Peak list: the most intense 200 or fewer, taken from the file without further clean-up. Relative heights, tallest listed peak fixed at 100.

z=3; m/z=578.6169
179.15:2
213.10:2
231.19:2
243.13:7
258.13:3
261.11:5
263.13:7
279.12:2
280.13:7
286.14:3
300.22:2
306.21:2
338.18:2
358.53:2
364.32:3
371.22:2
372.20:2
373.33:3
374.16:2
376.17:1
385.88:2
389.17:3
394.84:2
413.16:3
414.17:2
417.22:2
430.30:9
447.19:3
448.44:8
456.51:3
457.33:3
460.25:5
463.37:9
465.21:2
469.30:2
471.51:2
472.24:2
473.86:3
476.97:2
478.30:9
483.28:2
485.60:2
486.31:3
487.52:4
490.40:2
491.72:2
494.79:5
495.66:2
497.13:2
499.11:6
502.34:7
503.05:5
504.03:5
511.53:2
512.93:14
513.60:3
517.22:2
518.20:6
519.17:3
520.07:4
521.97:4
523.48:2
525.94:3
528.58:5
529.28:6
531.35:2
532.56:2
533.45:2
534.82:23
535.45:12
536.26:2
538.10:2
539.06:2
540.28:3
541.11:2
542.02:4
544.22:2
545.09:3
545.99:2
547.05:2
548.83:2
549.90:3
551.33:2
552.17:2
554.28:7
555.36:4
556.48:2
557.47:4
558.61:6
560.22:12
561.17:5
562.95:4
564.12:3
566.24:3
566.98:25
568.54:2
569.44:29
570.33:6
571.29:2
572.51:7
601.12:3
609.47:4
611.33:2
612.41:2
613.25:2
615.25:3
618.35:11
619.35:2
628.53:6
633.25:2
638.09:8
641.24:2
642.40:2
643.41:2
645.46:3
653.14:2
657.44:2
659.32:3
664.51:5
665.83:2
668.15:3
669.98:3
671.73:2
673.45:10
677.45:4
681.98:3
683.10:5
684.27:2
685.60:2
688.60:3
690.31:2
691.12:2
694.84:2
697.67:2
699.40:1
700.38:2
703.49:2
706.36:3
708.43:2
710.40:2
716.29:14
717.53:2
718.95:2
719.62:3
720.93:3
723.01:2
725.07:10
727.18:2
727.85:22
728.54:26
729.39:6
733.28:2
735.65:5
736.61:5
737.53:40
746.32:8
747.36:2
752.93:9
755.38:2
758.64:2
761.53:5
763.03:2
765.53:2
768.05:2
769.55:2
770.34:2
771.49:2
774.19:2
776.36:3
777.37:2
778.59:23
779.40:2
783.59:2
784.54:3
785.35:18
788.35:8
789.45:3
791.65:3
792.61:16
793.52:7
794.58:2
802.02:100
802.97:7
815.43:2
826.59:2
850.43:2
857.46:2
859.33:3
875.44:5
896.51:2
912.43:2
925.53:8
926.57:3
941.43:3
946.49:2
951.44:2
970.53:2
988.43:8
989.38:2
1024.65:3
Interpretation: WVGTGASEAEKTGAQEL
Estimated confidence: very high
Theoretical neutral mass: 1732.8268 Da
Explained intensity: 27%
Backbone bonds with an ion: 10 of 16
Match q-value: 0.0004
Taxon: Homo sapiens
Interpreted peaks: 261.11 y2 | 389.17 y3 | 460.25 y4 | 618.35 y6 | 746.32 y7 | 875.44 y8 | 946.49 y9 | 725.07 y15++ | 286.14 b2 | 659.32 b7 | 788.35 b8 | 430.30 b9++ | 988.43 b10 | 673.45 b14++ | 737.53 b15++ | 802.02 b16++ | 728.54 b15-H2O++ or y7-H2O | 619.35 y6 isotope | 747.36 y7 isotope | 789.45 b8 isotope | 989.38 b10 isotope

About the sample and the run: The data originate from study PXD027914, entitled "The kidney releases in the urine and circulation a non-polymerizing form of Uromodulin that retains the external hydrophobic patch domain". The sample was prepared from Homo sapiens. Sample details: method: Orbitrap Fusion Lumos, chymotrypsin digest, CID. Protein cleavage by chymotrypsin. Precursor fragmentation: CID. Fragment masses are of low resolution, good to about 0.5 m/z.